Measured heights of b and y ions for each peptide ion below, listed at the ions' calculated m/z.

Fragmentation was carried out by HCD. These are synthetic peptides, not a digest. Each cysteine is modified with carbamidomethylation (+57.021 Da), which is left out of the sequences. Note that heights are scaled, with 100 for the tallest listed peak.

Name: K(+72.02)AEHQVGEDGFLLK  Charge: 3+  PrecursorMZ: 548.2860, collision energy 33
147.113	43	y1
187.144	3	y3^2+
260.197	45	y2
269.635	8	b4^2+
272.160	15	b2
333.664	100	b5^2+
373.281	31	y3
383.198	7	b6^2+
401.203	15	b3
411.709	6	b7^2+
476.230	7	b8^2+
520.349	7	y4
533.744	9	b9^2+
538.262	66	b4
562.254	14	b10^2+
577.371	32	y5
621.828	8	y11^2+
666.321	63	b5
686.349	5	y12^2+
692.398	37	y6
721.867	12	y13^2+
765.389	18	b6
821.440	13	y7
822.410	13	b7
878.462	92	y8
951.453	3	b8
977.530	34	y9
1066.480	3	b9
1105.589	7	y10
1123.501	22	b10
1270.570	12	b11
1383.654	3	b12

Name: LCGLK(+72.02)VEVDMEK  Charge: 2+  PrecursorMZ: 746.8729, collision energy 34
147.113	36	y1
276.155	17	y2
331.143	50	b3
407.196	33	y3
522.223	46	y4
525.263	5	y8^2+
621.291	35	y5
750.334	63	y6
849.402	100	y7
1049.518	78	y8
1162.602	16	y9
1219.624	97	y10

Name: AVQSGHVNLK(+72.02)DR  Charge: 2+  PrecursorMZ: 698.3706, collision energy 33
171.113	28	b2
175.119	37	y1
290.146	12	y2
299.171	19	b3
386.203	6	b4
443.225	4	b5
477.262	31	y7^2+
490.262	22	y3
505.773	15	y8^2+
549.289	22	y9^2+
580.284	22	b6
603.346	19	y4
613.318	34	y10^2+
662.852	20	y11^2+
679.352	12	b7
717.389	86	y5
793.395	6	b8
816.457	74	y6
906.479	3	b9
953.516	35	y7
1010.538	58	y8
1097.570	100	y9
1106.595	3	b10
1221.622	4	b11
1225.628	40	y10

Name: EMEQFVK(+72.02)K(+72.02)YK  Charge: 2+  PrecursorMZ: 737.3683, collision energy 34
147.113	30	y1
261.090	26	b2
310.176	33	y2
510.292	74	y3
710.408	100	y4
809.477	58	y5
956.545	52	y6
964.444	25	b7
1084.604	18	y7
1213.646	17	y8

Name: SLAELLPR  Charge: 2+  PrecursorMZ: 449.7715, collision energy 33
175.119	13	y1
201.123	35	b2
272.160	3	b3
272.172	17	y2
385.256	16	y3
401.203	2	b4
498.340	45	y4
627.371	30	b6
627.382	30	y5
698.420	100	y6

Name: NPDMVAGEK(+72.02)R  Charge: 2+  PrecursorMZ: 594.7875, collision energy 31
175.119	20	y1
212.103	36	b2
316.672	1	y5^2+
327.130	11	b3
366.206	1	y6^2+
375.235	15	y2
431.726	1	y7^2+
458.170	16	b4
489.240	1	y8^2+
504.278	5	y3
537.766	13	y9^2+
557.239	4	b5
561.299	42	y4
628.276	1	b6
632.336	100	y5
731.405	48	y6
814.340	1	b8
862.445	37	y7
977.472	23	y8
1014.456	1	b9
1074.525	2	y9

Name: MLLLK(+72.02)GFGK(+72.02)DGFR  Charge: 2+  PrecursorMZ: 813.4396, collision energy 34
175.119	8	y1
245.132	51	b2
322.187	1	y2
358.216	33	b3
379.209	31	y3
471.300	3	b4
494.236	5	y4
578.293	5	y9^2+
634.835	2	y10^2+
671.416	1	b5
691.377	40	y11^2+
694.352	3	y5
751.373	20	y6
898.442	14	y7
955.463	100	y8
1155.579	57	y9
1268.663	29	y10
1381.747	19	y11
1494.832	1	y12